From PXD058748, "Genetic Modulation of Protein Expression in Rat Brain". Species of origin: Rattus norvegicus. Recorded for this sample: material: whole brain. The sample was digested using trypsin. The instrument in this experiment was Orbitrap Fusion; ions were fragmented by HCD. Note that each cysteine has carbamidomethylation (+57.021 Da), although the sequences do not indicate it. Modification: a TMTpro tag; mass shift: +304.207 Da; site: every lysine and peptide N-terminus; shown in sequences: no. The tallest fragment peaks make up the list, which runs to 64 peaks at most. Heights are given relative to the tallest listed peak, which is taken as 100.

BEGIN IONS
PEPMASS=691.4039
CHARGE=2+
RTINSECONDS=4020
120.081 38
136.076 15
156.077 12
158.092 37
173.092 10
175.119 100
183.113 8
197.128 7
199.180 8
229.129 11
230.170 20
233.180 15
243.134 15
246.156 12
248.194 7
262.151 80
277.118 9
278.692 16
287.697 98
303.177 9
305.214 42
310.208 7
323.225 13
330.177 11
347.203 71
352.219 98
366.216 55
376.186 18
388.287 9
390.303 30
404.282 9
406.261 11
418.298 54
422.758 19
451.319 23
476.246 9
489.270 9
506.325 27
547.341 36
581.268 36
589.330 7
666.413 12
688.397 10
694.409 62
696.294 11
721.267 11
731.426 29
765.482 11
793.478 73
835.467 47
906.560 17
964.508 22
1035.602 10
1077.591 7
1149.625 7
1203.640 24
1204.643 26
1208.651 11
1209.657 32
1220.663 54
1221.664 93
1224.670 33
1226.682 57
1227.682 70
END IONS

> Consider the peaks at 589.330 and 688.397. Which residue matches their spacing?
That is a gap of 99.067, so it matches valine (V) (residue mass 99.068).

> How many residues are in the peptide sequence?
9 amino acid residues.

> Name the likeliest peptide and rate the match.
IEFVIETAR
Reliability: confident, 99%

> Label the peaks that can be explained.
y1 (175.119), y2 (246.156), y3 (347.203), y4 (476.246), y5 (589.330), y6 (688.397), y7 (835.467), y8 (964.508), b1 (418.298), b2 (547.341), b3 (694.409), b4 (793.478), b5 (906.560), b6 (1035.602), y1-17 (158.092), y2-17 (229.129), y3-17 (330.177), a1 (390.303), a3 (666.413), a4 (765.482), EFV internal (376.186), EFVI internal (489.270), immonium F (120.081), tag ion (305.214)

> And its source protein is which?
Probable E3 ubiquitin-protein ligase IRF2BPL (Irf2bpl, Q5EIC4), residues 47 to 55; number of other genes with the same peptide: 1.

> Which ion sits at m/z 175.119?
What appears at m/z 175.119 is y1, namely the last residue (R), charge 1+.

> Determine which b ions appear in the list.
b1, b2, b3, b4, b5 and b6.

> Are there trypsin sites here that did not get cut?
No missed cleavages.